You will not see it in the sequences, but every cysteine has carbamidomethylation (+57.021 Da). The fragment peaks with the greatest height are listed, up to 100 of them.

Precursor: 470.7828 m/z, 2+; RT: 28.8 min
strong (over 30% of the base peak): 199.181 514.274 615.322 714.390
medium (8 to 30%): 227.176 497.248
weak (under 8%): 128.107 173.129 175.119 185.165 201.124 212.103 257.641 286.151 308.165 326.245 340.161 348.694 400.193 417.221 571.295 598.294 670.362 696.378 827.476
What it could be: {"LIVTPNQR": "near certain"}
PTMs: none; Chemical formula: C41H73N13O12; Bonds covered: 6 of 7; Protein: P2X purinoceptor 5 (P2RX5, Q93086); Species: Homo sapiens; Measured neutral mass: 939.551 Da; Order not fixed by the main ion series: N6-Q7
Assigned peaks: 175.119 = y_1+, 417.221 = y_3+, 514.274 = y_4+, 257.641 = y_4++, 615.322 = y_5+, 308.165 = y_5++, 714.390 = y_6+, 827.476 = y_7+, 227.176 = b_2+, 326.245 = b_3+, 286.151 = y_2-NH3+, 400.193 = y_3-NH3+, 497.248 = y_4-NH3+, 598.294 = y_5-NH3+, 696.378 = y_6-H2O+, 348.694 = y_6-H2O++, 199.181 = a_2+, 173.129 = int VT-CO, 201.124 = int VT, 212.103 = int PN, 340.161 = int PNQ

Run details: Sample source (organism): Homo sapiens. MS/MS fragmentation: HCD.